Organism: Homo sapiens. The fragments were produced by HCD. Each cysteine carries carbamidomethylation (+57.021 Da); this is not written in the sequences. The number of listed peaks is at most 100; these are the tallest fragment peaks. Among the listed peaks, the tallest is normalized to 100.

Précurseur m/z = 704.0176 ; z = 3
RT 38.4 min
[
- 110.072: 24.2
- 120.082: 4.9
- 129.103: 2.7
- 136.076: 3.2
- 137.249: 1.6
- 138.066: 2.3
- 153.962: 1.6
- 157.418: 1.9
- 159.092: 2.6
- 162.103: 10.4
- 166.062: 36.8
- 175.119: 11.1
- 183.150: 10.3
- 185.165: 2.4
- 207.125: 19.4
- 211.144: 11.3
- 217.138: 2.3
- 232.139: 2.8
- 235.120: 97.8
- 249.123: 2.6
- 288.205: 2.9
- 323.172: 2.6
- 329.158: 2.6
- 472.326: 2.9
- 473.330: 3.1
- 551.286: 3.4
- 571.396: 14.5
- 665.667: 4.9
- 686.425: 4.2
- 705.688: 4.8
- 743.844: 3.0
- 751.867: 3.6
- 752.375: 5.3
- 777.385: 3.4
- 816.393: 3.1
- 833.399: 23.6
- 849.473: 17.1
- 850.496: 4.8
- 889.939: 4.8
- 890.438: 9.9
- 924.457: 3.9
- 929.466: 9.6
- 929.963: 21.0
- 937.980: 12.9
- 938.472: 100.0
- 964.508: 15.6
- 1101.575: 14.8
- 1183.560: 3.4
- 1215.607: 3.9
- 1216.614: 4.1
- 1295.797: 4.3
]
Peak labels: 110.072 is immonium H, 136.076 is immonium Y, 175.119 is y_1, 183.150 is internal PL-CO, 207.125 is a_2, 211.144 is internal PL, 235.120 is b_2, 288.205 is y_2, 472.326 is y_4, 551.286 is y_9^2, 571.396 is y_5, 686.425 is y_6, 751.867 is y_13^2, 752.375 is y_13^2 iso1, 833.399 is y_14^2, 849.473 is y_7, 889.939 is y_15^2, 890.438 is y_15^2 iso1, 929.466 is y_16-H2O^2, 929.963 is y_16-NH3^2, 938.472 is y_16^2, 964.508 is y_8, 1101.575 is y_9, 1216.614 is y_10
Putative peptide: PHPLYSAQN(+0.98)HDYDVALLR - more likely than not or PHPLYSAQ(+0.98)NHDYDVALLR - less likely
The site of the modification is ambiguous.
Protein: Transmembrane protease serine 5 (TMPRSS5, Q9H3S3)
Organism: Homo sapiens
Precursor neutral mass: 2109.031 Da